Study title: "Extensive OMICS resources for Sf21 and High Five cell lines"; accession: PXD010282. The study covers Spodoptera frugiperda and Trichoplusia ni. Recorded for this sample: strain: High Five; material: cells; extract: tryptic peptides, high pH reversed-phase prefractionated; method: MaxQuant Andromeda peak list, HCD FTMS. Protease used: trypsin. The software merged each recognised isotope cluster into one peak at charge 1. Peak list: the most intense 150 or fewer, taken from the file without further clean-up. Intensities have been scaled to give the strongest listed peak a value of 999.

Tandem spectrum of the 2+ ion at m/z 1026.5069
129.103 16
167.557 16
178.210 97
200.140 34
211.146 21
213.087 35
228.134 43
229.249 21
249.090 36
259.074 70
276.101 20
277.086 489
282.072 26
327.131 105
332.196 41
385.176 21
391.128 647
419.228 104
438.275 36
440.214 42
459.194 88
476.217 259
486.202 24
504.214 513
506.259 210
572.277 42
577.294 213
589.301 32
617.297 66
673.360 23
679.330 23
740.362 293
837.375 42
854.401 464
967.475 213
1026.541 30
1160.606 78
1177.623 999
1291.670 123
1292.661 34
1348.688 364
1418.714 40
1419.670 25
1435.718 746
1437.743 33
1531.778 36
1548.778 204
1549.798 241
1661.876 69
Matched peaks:
332.20  y3+ +GQK
419.23  y4+ +S
506.26  y5+ +S
577.29  y6+ +A
740.36  y7+ +Y
854.40  y8+ +N
967.48  y9+ +L
1177.62  y11+ +PL
1291.67  y12+ +N
1348.69  y13+ +G
1435.72  y14+ +S
1661.88  y16+ +IL
277.09  b2+ +M(ox)E
391.13  b3+ +N
504.21  b4+ +I
617.30  b5+ +L
129.10  y1-H2O+
837.38  y8-NH3+
1160.61  y11-NH3+
1418.71  y14-NH3+
1531.78  y15-NH3+
213.09  b2-CH4SO+
259.07  b2-H2O+
327.13  b3-CH4SO+
440.21  b4-CH4SO+
486.20  b4-H2O+
249.09  a2+
476.22  a4+
589.30  a5+
200.14  internal NI-CO
211.15  internal PL
228.13  internal NI
438.28  internal NPLL
Candidate peptides:
  M(ox)ENILSGNPLLNYASSGQK: 99%
Modifications: oxidation on M1 | Share of listed intensity explained: 87% | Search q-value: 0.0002 | From protein: Protein CWC15 homolog (LOC113501460, A0A7E5WCG1) | Position in protein: 150-168 | Observed mass: 2050.999 Da | Residues whose order the peaks leave open: M1-E2, P9-L10, G17-K19